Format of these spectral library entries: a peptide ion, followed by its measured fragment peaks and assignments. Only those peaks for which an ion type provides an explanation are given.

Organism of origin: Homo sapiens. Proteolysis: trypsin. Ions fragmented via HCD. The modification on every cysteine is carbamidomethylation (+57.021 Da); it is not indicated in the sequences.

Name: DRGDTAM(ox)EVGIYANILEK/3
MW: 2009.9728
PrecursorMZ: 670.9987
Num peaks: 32
129.10 6 y1-H2O+
136.08 30 Y immonium
147.11 7 y1+
258.15 10 y2-H2O+
276.16 12 y2+
277.09 21 int M(ox)E
299.17 10 int ANI
349.15 11 int YAN
373.15 10 b7-H2O++
382.16 22 b7++
389.24 18 y3+
446.68 30 b8++
462.24 12 int IYAN
502.32 7 y4+
524.72 10 b10++
545.23 12 b5+
598.26 6 b6-H2O+
616.27 75 b6+
616.37 16 y5+
687.41 48 y6+
763.30 44 b7+
828.35 19 b8-CH4SO+
850.47 100 y7+
864.35 11 a8+
892.35 99 b8+
963.56 14 y8+
984.44 12 b10-CH4SO+
991.41 11 b9+
1020.58 98 y9+
1048.44 52 b10+
1119.65 10 y10+
1161.51 13 b11+
Posterior probability: 99%

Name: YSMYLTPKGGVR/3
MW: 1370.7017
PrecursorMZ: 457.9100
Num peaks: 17
136.08 100 Y immonium
175.12 13 y1+
223.11 23 a2+
251.10 9 b2+
267.12 13 int MY-CO
295.11 9 int MY
307.19 9 y6++
357.72 10 y7++
382.14 10 b3+
495.79 19 y9++
561.31 17 y10++
595.82 8 y11-H2O++
604.83 26 y11++
613.38 48 y6+
714.42 23 y7+
827.51 15 y8+
990.57 9 y9+
Posterior probability: 90%